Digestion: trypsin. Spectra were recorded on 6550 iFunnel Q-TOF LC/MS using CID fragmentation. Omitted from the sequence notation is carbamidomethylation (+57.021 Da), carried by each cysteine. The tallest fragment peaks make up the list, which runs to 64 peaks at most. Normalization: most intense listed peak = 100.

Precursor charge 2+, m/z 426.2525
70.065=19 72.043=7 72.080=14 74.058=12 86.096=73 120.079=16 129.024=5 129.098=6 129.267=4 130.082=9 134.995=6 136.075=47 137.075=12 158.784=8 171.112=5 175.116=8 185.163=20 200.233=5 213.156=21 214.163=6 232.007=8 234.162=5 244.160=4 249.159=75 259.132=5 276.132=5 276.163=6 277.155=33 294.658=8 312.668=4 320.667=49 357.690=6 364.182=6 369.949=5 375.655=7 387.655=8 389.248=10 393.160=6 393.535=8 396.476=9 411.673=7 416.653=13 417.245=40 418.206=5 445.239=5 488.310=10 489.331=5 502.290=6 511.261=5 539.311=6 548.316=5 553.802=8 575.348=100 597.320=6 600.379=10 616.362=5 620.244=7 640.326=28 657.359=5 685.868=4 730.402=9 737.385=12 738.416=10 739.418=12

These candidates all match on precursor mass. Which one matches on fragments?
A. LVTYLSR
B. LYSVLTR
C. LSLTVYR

Final answer: B, LYSVLTR. Matched b and y ion counts: 3 for A, 8 for B and 2 for C.

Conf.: near certain
Annotation: immonium V (72.080), immonium T (74.058), immonium L/I (86.096), immonium Y (136.075), y1 (175.116), VL-CO internal (185.163), VL internal (213.156), a2 (249.159), y2 (276.163), b2 (277.155), b3 (364.182), y3 (389.248), p-H2O 2+ (417.245), b4-H2O (445.239), y4 (488.310), y5 (575.348), y6 (738.416)